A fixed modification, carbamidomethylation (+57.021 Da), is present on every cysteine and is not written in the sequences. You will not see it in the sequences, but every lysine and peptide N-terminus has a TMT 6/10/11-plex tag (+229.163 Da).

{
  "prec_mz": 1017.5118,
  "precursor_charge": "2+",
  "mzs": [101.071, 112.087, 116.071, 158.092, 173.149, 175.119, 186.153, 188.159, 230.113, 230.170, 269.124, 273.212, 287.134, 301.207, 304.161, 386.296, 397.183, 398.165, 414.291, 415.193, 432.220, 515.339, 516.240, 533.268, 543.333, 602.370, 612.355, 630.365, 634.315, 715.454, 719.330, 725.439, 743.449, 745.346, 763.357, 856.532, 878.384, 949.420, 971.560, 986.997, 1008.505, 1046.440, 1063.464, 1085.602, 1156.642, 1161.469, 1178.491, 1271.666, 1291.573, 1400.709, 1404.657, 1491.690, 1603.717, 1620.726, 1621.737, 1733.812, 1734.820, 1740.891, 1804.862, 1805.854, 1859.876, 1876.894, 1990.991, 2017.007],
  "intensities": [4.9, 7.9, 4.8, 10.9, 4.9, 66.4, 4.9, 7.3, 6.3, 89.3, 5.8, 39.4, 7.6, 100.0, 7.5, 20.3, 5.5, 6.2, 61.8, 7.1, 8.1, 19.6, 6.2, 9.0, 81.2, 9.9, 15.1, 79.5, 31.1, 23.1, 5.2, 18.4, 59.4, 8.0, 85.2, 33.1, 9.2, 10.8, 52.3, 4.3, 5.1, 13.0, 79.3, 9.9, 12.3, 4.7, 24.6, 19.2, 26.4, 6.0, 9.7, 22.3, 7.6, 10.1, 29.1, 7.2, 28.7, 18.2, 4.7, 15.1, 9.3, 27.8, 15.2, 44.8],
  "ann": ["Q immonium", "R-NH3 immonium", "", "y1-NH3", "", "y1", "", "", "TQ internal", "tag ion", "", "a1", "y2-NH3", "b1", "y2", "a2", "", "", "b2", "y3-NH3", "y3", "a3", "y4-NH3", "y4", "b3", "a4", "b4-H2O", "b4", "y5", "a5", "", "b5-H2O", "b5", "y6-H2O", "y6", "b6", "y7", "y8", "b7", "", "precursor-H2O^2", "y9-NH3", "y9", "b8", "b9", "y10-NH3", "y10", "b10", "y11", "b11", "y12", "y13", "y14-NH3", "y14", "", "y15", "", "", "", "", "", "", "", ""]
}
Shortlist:
- ALESIIDNADETTQER: 0.99
Mods: only the fixed ones
Chemical formula: C81[13C]4H141N22[15N]O34
Explained intensity: 84%
Measured neutral mass: 2033.009 Da

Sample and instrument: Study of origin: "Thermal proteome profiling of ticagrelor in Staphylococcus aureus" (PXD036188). Species sampled: Staphylococcus aureus. Experimental condition: tmt mix: ticagrelor doses and temperatures (2D thermal proteome profiling). The proteins underwent trypsin digestion. Which instrument? Q Exactive.